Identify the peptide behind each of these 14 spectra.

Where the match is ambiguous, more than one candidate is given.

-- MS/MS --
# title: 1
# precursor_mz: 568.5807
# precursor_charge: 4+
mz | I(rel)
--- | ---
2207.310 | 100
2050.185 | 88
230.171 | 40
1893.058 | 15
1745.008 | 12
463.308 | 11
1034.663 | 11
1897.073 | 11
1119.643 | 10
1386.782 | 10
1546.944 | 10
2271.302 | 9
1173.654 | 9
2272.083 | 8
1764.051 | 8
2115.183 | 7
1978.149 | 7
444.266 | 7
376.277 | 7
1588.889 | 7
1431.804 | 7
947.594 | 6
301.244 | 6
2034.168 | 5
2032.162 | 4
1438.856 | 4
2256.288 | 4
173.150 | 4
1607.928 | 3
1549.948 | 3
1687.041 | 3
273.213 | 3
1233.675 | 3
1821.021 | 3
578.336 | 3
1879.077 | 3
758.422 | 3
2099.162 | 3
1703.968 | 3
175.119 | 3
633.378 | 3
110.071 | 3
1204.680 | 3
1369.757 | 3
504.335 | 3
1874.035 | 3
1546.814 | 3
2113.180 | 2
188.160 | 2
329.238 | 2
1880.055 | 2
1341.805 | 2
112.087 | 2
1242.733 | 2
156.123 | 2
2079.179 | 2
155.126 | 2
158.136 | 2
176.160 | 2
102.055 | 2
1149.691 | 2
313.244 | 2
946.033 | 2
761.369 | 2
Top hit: [TMT6plex]-VDSSK[TMT6plex]M[Oxidation]DK[TMT6plex]VDSK[TMT6plex] 0.90
Protein match: ATP-dependent RNA helicase DDX42 (DDX42, Q86XP3) | Position in protein: 904-915 | Neutral mass: 2270.294 Da
Ion assignments:
m/z 376.28: y1
m/z 463.31: y2
m/z 578.34: y3
m/z 1034.66: y5
m/z 1149.69: y6
m/z 329.24: b1
m/z 444.27: b2
m/z 1764.05: y10-CH4SO
m/z 1879.08: y11-CH4SO
m/z 1173.65: b7-CH4SO
m/z 1745.01: b10-CH4SO
m/z 301.24: a1
m/z 2271.30: precursor
m/z 230.17: whole tag

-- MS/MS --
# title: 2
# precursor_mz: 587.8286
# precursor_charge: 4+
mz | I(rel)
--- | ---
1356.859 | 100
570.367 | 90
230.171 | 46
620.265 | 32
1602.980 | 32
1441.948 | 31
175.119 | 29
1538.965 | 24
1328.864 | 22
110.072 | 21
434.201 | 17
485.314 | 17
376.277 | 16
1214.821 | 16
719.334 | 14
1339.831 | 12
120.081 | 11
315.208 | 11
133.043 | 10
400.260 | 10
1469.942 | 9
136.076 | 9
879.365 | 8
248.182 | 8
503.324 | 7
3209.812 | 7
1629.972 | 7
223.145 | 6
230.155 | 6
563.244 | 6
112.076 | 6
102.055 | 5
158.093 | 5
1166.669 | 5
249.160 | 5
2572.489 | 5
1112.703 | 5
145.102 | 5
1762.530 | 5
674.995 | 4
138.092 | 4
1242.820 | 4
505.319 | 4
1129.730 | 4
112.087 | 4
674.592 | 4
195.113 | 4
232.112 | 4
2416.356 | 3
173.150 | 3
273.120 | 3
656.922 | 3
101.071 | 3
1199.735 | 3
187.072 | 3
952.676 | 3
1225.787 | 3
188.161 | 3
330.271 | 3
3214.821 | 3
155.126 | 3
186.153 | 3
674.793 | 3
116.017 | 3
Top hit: [TMT6plex]-IRK[TMT6plex]LC[Carbamidomethyl]LNIC[Carbamidomethyl]VGESGDR 0.99
Protein match: Large ribosomal subunit protein uL5 (RPL11, P62913) | Position in protein: 17-32 | Neutral mass: 2347.285 Da
Ion assignments:
m/z 175.12: y1
m/z 434.20: y4
m/z 563.24: y5
m/z 620.27: y6
m/z 719.33: y7
m/z 879.37: y8
m/z 1129.73: b5
m/z 1242.82: b6
m/z 1356.86: b7
m/z 1469.94: b8
m/z 1629.97: b9
m/z 158.09: y1-NH3
m/z 273.12: y2-NH3
m/z 952.68: b4-NH3
m/z 1112.70: b5-NH3
m/z 1225.79: b6-NH3
m/z 1339.83: b7-NH3
m/z 1214.82: a6
m/z 1328.86: a7
m/z 1441.95: a8
m/z 102.06: E immonium
m/z 112.09: R-NH3 immonium
m/z 133.04: C(cam) immonium
m/z 230.17: whole tag

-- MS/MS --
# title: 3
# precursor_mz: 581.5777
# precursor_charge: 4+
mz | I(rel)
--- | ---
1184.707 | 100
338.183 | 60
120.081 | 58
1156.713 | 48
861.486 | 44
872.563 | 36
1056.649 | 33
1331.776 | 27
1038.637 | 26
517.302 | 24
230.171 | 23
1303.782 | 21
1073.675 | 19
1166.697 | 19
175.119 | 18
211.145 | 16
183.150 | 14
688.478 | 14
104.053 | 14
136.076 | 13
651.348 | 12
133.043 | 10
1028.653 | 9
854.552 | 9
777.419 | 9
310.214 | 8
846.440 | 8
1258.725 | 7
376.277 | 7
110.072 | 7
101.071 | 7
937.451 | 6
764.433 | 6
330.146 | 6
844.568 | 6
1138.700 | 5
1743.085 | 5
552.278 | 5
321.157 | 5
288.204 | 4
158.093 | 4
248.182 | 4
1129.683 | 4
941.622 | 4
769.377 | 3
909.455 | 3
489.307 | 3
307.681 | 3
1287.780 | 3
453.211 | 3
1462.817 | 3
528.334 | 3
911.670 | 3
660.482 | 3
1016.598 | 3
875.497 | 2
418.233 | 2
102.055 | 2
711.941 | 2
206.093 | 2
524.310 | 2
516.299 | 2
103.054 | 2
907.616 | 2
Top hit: [TMT6plex]-TK[TMT6plex]PSPSQFMPLVVDYR 0.99
Protein match: Polyribonucleotide nucleotidyltransferase 1, mitochondrial (PNPT1, Q8TCS8) | Position in protein: 88-103 | Neutral mass: 2322.282 Da
Ion assignments:
m/z 175.12: y1
m/z 338.18: y2
m/z 453.21: y3
m/z 552.28: y4
m/z 651.35: y5
m/z 764.43: y6
m/z 861.49: y7
m/z 688.48: b2
m/z 872.56: b4
m/z 1056.65: b6
m/z 1184.71: b7
m/z 1331.78: b8
m/z 1462.82: b9
m/z 158.09: y1-NH3
m/z 321.16: y2-NH3
m/z 854.55: b4-H2O
m/z 1038.64: b6-H2O
m/z 1166.70: b7-H2O
m/z 660.48: a2
m/z 844.57: a4
m/z 1028.65: a6
m/z 1156.71: a7
m/z 1303.78: a8
m/z 183.15: int. PL-CO
m/z 211.15: int. PL
m/z 310.21: int. PLV
m/z 524.31: int. PLVVD
m/z 101.07: Q immonium
m/z 104.05: M immonium
m/z 120.08: F immonium
m/z 136.08: Y immonium
m/z 230.17: whole tag

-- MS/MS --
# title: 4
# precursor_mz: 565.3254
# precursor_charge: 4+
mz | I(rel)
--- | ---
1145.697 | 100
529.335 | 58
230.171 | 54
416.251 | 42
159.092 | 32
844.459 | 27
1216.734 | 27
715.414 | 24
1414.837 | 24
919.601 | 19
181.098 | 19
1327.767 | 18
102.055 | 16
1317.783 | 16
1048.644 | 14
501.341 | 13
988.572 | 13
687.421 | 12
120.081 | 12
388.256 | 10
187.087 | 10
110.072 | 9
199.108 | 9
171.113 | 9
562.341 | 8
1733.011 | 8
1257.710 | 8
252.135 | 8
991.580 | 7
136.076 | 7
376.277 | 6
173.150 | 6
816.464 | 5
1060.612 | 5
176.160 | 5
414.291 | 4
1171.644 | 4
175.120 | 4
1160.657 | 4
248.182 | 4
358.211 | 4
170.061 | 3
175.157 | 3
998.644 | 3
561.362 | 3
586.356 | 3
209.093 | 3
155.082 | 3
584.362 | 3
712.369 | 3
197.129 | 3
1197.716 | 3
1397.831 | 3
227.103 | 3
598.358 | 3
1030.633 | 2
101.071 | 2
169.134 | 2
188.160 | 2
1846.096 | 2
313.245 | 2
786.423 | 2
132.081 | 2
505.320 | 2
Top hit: [TMT6plex]-WLWEPTAPEK[TMT6plex]GK[TMT6plex]E 0.99
Protein match: Testis-expressed protein 264 (TEX264, Q9Y6I9) | Position in protein: 301-313 | Neutral mass: 2257.272 Da
Ion assignments:
m/z 505.32: y2
m/z 562.34: y3
m/z 919.60: y4
m/z 1048.64: y5
m/z 1145.70: y6
m/z 1216.73: y7
m/z 1317.78: y8
m/z 1414.84: y9
m/z 416.25: b1
m/z 529.34: b2
m/z 715.41: b3
m/z 844.46: b4
m/z 1030.63: y5-H2O
m/z 388.26: a1
m/z 501.34: a2
m/z 687.42: a3
m/z 816.46: a4
m/z 171.11: int. PT-CO
m/z 181.10: int. PT-H2O
m/z 199.11: int. PT
m/z 209.09: int. EP-H2O
m/z 227.10: int. EP
m/z 584.36: int. PEK[TMT6plex]
m/z 998.64: int. PEK[TMT6plex]GK[TMT6plex]
m/z 102.06: E immonium
m/z 159.09: W immonium
m/z 230.17: whole tag

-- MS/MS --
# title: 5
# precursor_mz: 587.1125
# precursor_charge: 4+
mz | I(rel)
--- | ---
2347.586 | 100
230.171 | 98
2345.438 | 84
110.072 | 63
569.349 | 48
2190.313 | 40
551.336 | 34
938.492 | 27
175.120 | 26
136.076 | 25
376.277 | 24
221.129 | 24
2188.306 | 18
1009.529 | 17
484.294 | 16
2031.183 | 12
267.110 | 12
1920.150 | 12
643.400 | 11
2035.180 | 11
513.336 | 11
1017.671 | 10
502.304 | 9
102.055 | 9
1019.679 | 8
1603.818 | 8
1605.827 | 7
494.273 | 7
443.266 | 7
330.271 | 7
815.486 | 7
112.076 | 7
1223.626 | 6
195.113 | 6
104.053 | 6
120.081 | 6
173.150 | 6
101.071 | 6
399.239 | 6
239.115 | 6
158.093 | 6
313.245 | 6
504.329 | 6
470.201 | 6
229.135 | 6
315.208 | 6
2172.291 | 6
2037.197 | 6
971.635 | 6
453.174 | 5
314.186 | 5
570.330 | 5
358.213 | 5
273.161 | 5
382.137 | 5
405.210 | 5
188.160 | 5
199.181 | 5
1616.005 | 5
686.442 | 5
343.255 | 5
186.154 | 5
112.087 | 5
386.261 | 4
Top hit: [TMT6plex]-IK[TMT6plex]NWQK[TMT6plex]EAFHK[TMT6plex] 0.90
Protein match: Protein kinase C and casein kinase substrate in neurons protein 2 (PACSIN2, Q9UNF0) | Position in protein: 112-122 | Neutral mass: 2344.421 Da
Ion assignments:
m/z 376.28: y1
m/z 513.34: y2
m/z 343.26: b1
m/z 2345.44: precursor
m/z 101.07: Q immonium
m/z 102.06: E immonium
m/z 110.07: H immonium
m/z 120.08: F immonium
m/z 230.17: whole tag

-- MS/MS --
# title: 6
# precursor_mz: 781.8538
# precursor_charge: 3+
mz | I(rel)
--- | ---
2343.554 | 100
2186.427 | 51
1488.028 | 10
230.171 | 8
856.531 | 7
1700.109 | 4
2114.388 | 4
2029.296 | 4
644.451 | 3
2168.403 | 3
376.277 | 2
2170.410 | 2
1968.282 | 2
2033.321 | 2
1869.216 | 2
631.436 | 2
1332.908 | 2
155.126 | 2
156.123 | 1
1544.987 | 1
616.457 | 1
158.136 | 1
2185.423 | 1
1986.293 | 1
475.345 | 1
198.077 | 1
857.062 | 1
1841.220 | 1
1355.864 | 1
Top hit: [TMT6plex]-GK[TMT6plex]PDAAK[TMT6plex]K[TMT6plex]GVVK[TMT6plex] 0.99
Protein match: High mobility group protein B1 (HMGB1, P09429) | Position in protein: 166-177 | Neutral mass: 2342.540 Da
Ion assignments:
m/z 376.28: y1
m/z 475.35: y2
m/z 631.44: y4
m/z 1488.03: y8
m/z 1700.11: y10
m/z 644.45: b2
m/z 856.53: b4
m/z 1355.86: b7
m/z 857.06: b8++
m/z 1869.22: b10
m/z 1968.28: b11
m/z 616.46: a2
m/z 1841.22: a10
m/z 2343.55: precursor
m/z 230.17: whole tag

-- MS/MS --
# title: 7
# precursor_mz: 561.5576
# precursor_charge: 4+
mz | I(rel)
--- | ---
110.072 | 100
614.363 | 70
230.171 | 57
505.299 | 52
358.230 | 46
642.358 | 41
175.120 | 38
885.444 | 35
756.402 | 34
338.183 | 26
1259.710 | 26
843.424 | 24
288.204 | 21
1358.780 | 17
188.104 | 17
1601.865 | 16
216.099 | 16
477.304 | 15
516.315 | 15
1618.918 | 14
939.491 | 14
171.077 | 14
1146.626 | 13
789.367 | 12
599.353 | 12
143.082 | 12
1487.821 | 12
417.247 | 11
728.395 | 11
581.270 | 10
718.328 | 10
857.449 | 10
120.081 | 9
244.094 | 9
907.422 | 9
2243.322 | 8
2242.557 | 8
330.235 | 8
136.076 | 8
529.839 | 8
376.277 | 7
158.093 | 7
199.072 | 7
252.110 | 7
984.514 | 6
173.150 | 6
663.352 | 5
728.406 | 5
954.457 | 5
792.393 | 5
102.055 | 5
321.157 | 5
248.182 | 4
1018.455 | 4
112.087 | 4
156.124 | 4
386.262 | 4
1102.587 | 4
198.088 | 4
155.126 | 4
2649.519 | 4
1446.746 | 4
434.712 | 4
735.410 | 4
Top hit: [TMT6plex]-QFHNEVLK[TMT6plex]AHNEYR 0.99
Protein match: Golgi-associated plant pathogenesis-related protein 1 (GLIPR2, Q9H4G4) | Position in protein: 8-21 | Neutral mass: 2242.201 Da
Ion assignments:
m/z 175.12: y1
m/z 338.18: y2
m/z 581.27: y4
m/z 718.33: y5
m/z 789.37: y6
m/z 1146.63: y7
m/z 1259.71: y8
m/z 1358.78: y9
m/z 1487.82: y10
m/z 1601.87: y11
m/z 358.23: b1
m/z 505.30: b2
m/z 642.36: b3
m/z 756.40: b4
m/z 885.44: b5
m/z 984.51: b6
m/z 158.09: y1-NH3
m/z 321.16: y2-NH3
m/z 735.41: y10-H2O++
m/z 434.71: b5-NH3++
m/z 330.24: a1
m/z 477.30: a2
m/z 614.36: a3
m/z 728.41: a4
m/z 857.45: a5
m/z 216.10: int. NE-CO
m/z 244.09: int. NE
m/z 252.11: int. HN
m/z 102.06: E immonium
m/z 110.07: H immonium
m/z 112.09: R-NH3 immonium
m/z 120.08: F immonium
m/z 136.08: Y immonium
m/z 230.17: whole tag

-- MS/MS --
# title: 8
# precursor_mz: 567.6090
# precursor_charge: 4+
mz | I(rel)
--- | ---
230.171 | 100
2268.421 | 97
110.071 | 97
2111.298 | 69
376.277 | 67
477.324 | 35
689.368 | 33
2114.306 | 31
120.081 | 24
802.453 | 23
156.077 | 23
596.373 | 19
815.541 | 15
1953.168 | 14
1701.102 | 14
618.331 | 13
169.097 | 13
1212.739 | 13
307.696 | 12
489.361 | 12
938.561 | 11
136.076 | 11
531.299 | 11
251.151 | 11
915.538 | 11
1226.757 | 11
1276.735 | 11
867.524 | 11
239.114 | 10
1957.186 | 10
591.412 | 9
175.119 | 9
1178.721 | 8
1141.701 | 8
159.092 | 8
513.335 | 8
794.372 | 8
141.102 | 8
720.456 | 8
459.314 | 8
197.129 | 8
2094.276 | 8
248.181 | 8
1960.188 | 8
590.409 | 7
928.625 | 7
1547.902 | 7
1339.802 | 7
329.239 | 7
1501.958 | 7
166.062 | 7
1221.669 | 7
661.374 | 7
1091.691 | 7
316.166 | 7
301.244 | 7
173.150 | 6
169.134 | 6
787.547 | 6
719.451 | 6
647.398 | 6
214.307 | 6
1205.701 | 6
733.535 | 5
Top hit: [TMT6plex]-VK[TMT6plex]ELYSLNEK[TMT6plex]K[TMT6plex] 0.90
Protein match: Mitochondrial calcium uniporter regulator 1 (MCUR1, Q96AQ8) | Position in protein: 282-292 | Neutral mass: 2266.407 Da
Ion assignments:
m/z 376.28: y1
m/z 733.54: y2
m/z 1339.80: y7
m/z 329.24: b1
m/z 815.54: b3
m/z 928.63: b4
m/z 1091.69: b5
m/z 1178.72: b6
m/z 301.24: a1
m/z 787.55: a3
m/z 136.08: Y immonium
m/z 230.17: whole tag

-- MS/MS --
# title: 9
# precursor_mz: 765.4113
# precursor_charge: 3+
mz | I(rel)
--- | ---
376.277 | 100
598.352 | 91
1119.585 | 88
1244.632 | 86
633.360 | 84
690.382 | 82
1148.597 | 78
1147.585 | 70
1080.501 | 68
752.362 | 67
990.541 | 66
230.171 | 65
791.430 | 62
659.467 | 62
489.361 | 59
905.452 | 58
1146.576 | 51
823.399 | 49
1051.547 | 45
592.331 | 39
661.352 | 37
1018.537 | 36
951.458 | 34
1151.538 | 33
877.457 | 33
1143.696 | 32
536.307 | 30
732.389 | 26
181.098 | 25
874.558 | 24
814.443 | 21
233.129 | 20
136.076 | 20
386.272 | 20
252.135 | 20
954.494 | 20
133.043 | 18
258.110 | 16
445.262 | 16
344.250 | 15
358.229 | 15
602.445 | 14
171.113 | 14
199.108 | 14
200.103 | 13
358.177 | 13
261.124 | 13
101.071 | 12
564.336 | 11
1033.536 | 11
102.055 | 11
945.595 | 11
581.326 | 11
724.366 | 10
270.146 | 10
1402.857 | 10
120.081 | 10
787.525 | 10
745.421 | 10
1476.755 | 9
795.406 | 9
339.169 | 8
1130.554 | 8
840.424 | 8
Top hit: [TMT6plex]-QSFC[Carbamidomethyl]AQEAPTASQGLLK[TMT6plex] 0.99
Protein match: TBC1 domain family member 9B (TBC1D9B, Q66K14) | Position in protein: 441-457 | Neutral mass: 2293.212 Da
Ion assignments:
m/z 376.28: y1
m/z 489.36: y2
m/z 602.45: y3
m/z 659.47: y4
m/z 787.53: y5
m/z 874.56: y6
m/z 945.60: y7
m/z 1143.70: y9
m/z 358.23: b1
m/z 445.26: b2
m/z 592.33: b3
m/z 752.36: b4
m/z 823.40: b5
m/z 951.46: b6
m/z 1080.50: b7
m/z 1151.54: b8
m/z 564.34: a3
m/z 724.37: a4
m/z 795.41: a5
m/z 252.14: int. APT-H2O
m/z 270.15: int. APT
m/z 101.07: Q immonium
m/z 102.06: E immonium
m/z 120.08: F immonium
m/z 133.04: C(cam) immonium
m/z 230.17: whole tag

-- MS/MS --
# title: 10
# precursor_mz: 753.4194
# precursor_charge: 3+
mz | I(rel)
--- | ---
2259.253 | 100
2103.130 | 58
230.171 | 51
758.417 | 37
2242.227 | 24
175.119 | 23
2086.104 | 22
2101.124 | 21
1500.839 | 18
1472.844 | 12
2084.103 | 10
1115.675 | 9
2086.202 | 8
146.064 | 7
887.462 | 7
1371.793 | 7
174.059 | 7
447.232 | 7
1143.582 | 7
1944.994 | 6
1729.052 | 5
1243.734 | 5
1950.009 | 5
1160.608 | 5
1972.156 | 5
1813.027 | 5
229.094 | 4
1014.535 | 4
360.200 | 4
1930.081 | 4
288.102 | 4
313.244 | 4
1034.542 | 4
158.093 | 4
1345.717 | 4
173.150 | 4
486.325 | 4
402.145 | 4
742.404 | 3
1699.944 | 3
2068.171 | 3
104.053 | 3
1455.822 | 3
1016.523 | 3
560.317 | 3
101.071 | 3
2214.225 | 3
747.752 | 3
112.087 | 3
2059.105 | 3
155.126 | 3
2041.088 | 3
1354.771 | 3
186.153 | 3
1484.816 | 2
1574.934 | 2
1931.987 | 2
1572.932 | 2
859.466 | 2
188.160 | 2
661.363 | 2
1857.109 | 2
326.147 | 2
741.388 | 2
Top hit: [Acetyl]-MNNQK[TMT6plex]QQK[TMT6plex]PTLSGQR 0.99
Protein match: eIF5-mimic protein 2 (BZW1, Q7L1Q6) | Position in protein: 1-15 | Neutral mass: 2257.236 Da
Ion assignments:
m/z 175.12: y1
m/z 360.20: y3
m/z 447.23: y4
m/z 560.32: y5
m/z 661.36: y6
m/z 758.42: y7
m/z 1115.68: y8
m/z 1243.73: y9
m/z 1371.79: y10
m/z 1729.05: y11
m/z 1857.11: y12
m/z 174.06: b1
m/z 288.10: b2
m/z 402.15: b3
m/z 887.46: b5
m/z 1143.58: b7
m/z 1500.84: b8
m/z 158.09: y1-NH3
m/z 741.39: y7-NH3
m/z 1354.77: y10-NH3
m/z 2068.17: y14-NH3
m/z 742.40: b8-NH3++
m/z 146.06: a1
m/z 859.47: a5
m/z 1472.84: a8
m/z 747.75: precursor-NH3+++
m/z 101.07: Q immonium
m/z 104.05: M immonium
m/z 112.09: R-NH3 immonium
m/z 230.17: whole tag

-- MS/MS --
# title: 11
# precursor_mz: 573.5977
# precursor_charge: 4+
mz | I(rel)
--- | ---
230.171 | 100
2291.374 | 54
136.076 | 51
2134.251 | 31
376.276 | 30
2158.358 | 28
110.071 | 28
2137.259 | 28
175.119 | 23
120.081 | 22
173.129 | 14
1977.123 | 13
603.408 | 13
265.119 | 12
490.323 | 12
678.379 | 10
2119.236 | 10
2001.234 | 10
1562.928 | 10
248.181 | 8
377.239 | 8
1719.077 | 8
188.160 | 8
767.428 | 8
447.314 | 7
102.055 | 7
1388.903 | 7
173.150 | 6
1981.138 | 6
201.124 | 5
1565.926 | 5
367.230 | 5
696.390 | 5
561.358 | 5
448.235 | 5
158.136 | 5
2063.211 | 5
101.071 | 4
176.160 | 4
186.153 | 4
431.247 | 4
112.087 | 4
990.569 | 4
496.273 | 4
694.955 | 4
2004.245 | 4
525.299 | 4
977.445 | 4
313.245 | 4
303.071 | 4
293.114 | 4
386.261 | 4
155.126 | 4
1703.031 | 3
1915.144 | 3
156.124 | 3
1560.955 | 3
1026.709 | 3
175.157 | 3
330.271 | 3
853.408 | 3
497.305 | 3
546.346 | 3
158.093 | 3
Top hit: [TMT6plex]-FLLINRK[TMT6plex]EEENAK[TMT6plex] 0.90
Protein match: Solute carrier family 2, facilitated glucose transporter member 3 (SLC2A3, P11169) | Position in protein: 211-223 | Neutral mass: 2290.362 Da
Ion assignments:
m/z 376.28: y1
m/z 447.31: y2
m/z 561.36: y3
m/z 1915.14: y12
m/z 377.24: b1
m/z 490.32: b2
m/z 603.41: b3
m/z 2291.37: precursor
m/z 102.06: E immonium
m/z 112.09: R-NH3 immonium
m/z 120.08: F immonium
m/z 230.17: whole tag

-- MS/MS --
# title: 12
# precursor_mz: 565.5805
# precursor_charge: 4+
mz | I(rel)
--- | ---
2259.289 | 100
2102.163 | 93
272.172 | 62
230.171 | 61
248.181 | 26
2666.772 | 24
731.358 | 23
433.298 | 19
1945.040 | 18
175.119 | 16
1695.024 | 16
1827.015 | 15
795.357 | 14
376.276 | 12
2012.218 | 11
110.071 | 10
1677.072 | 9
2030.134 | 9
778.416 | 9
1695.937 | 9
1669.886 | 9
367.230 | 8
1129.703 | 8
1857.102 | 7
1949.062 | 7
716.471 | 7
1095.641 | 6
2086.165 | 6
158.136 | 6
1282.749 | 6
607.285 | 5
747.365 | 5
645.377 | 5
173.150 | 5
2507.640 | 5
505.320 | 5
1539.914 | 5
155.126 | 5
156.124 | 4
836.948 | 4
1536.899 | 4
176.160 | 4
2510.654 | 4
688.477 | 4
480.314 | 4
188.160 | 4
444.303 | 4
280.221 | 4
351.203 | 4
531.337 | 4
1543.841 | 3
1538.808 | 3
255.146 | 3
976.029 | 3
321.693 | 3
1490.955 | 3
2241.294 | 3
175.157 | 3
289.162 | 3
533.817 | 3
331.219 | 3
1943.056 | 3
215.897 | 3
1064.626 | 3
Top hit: [TMT6plex]-K[TMT6plex]ESSSFK[TMT6plex]TEDGK[TMT6plex] 0.90
Protein match: Islet cell autoantigen 1 (ICA1, Q05084) | Position in protein: 312-323 | Neutral mass: 2258.293 Da
Ion assignments:
m/z 376.28: y1
m/z 433.30: y2
m/z 778.42: y5
m/z 1282.75: y7
m/z 1543.84: y10
m/z 836.95: y11++
m/z 716.47: b2
m/z 1827.02: b10
m/z 688.48: a2
m/z 230.17: whole tag

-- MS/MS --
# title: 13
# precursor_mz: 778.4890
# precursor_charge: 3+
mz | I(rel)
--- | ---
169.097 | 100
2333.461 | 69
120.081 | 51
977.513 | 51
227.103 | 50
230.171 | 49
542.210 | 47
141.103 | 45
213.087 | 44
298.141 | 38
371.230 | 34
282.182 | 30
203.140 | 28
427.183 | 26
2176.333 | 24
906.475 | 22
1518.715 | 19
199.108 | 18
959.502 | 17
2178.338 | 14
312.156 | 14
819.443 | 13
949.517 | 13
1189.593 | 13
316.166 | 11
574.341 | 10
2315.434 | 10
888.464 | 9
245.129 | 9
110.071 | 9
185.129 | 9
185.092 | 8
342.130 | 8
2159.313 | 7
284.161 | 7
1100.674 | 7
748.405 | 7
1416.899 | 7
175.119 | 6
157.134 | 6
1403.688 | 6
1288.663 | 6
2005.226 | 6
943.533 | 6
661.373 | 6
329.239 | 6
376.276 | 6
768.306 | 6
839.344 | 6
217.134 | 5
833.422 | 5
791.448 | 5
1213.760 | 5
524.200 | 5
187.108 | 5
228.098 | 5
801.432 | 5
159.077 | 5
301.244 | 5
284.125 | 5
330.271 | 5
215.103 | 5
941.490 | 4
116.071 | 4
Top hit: [TMT6plex]-VGVK[TMT6plex]EELLAVGK[TMT6plex]FTR 0.90
Protein match: Proliferation marker protein Ki-67 (MKI67, P46013) | Position in protein: 1032-1046 | Neutral mass: 2332.445 Da
Ion assignments:
m/z 175.12: y1
m/z 2005.23: y14
m/z 329.24: b1
m/z 1100.67: b6
m/z 1213.76: b7
m/z 301.24: a1
m/z 2333.46: precursor
m/z 120.08: F immonium
m/z 230.17: whole tag

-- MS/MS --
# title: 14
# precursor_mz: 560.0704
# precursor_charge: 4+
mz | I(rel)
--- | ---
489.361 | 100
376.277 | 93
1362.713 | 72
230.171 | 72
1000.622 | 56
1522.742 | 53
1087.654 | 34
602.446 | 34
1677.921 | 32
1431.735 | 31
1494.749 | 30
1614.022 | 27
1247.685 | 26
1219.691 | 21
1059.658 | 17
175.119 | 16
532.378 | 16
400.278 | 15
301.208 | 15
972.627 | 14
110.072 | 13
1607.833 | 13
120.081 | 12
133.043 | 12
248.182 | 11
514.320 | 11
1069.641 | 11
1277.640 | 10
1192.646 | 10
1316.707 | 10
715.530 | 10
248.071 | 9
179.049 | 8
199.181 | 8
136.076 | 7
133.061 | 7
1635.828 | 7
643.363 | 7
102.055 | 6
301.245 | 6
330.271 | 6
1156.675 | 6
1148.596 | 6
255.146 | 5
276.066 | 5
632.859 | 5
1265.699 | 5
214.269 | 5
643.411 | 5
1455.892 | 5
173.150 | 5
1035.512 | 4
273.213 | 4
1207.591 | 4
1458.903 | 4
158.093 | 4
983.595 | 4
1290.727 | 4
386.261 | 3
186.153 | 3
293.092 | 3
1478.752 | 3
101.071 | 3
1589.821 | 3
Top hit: [TMT6plex]-AVNEK[TMT6plex]SC[Carbamidomethyl]NC[Carbamidomethyl]LLLK[TMT6plex] at M+1 0.90
Neutral mass: 2236.252 Da (M+1 peak)
Ion assignments:
m/z 376.28: y1
m/z 489.36: y2
m/z 602.45: y3
m/z 715.53: y4
m/z 301.21: b1
m/z 400.28: b2
m/z 514.32: b3
m/z 643.36: b4
m/z 1000.62: b5
m/z 1087.65: b6
m/z 1247.69: b7
m/z 983.60: b5-NH3
m/z 1069.64: b6-H2O
m/z 273.21: a1
m/z 972.63: a5
m/z 1059.66: a6
m/z 1219.69: a7
m/z 102.06: E immonium
m/z 133.04: C(cam) immonium
m/z 230.17: whole tag

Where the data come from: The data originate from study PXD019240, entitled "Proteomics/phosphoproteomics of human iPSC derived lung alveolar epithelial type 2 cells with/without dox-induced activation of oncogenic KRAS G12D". Sample origin: Homo sapiens. Peptides were produced with trypsin as the protease. What were the spectra measured on? Q Exactive HF-X. Note that fragments of known charge are reported as if singly charged.